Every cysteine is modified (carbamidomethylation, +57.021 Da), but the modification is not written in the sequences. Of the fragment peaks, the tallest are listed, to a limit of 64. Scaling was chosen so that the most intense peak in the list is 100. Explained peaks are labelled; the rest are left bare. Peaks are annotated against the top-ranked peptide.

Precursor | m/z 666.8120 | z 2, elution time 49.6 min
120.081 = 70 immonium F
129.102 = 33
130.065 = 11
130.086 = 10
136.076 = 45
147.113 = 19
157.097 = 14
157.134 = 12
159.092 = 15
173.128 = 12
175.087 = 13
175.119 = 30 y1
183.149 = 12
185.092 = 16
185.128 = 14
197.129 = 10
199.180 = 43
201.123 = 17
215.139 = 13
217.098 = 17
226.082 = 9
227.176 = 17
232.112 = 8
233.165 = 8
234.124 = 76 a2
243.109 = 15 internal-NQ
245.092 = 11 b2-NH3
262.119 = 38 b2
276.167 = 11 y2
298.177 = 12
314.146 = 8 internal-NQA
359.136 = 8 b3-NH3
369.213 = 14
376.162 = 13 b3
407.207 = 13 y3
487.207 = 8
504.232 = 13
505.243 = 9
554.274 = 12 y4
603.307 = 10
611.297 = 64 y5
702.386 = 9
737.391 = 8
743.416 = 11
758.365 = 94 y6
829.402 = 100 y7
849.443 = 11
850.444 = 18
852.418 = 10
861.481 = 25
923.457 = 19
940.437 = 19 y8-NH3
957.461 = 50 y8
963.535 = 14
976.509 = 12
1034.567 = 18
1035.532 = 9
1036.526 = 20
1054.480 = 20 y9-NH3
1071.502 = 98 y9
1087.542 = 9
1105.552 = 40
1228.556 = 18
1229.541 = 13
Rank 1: NFNQAFGFMTR 0.99
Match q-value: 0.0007; Stretches of unproven order: N1-F2

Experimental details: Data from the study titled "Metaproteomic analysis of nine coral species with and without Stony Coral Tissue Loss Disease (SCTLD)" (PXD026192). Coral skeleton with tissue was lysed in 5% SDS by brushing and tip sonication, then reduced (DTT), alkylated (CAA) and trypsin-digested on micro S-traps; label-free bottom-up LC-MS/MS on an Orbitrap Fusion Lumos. Sample conditions: organism: Meandrina meandrites; material: coral nubbin (tissue with skeleton). The peptides result from digestion with trypsin. Data were collected on Orbitrap Fusion Lumos.